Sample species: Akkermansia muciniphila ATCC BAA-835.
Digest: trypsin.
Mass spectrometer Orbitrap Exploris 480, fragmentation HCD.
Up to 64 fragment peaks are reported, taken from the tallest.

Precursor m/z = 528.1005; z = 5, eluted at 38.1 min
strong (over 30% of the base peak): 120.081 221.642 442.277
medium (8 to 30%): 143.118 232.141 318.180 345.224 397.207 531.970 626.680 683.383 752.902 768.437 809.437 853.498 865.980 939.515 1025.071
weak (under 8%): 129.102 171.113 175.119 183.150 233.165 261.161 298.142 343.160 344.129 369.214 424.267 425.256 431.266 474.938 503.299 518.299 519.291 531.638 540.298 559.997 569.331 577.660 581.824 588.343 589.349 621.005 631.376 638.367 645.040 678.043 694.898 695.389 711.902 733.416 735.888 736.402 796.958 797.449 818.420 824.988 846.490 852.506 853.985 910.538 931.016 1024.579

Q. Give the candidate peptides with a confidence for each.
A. GLFLIDKDGIVRHQLINDFPLGR, 99%

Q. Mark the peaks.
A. 120.081 -> Imm-F, 442.277 -> y4, 221.642 -> y4^2, 683.383 -> b18^3, 143.118 -> a2, 345.224 -> y3, 318.180 -> b3, 232.141 -> y2, 531.970 -> b14^3 iso1, 853.498 -> b15^2, 233.165 -> LF-CO internal, 171.113 -> b2, 589.349 -> y5, 175.119 -> y1, 1024.579 -> b18^2, 531.638 -> b14^3, 645.040 -> b17^3, 796.958 -> b14^2, 818.420 -> y7, 431.266 -> b4, 425.256 -> y4-NH3, 261.161 -> LF internal, 569.331 -> b15^3, 559.997 -> y14^3, 343.160 -> IND internal, 424.267 -> y4-H2O, 733.416 -> y12^2

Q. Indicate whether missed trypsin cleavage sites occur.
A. Cleavage was missed after K7 and R12, for a total of 2.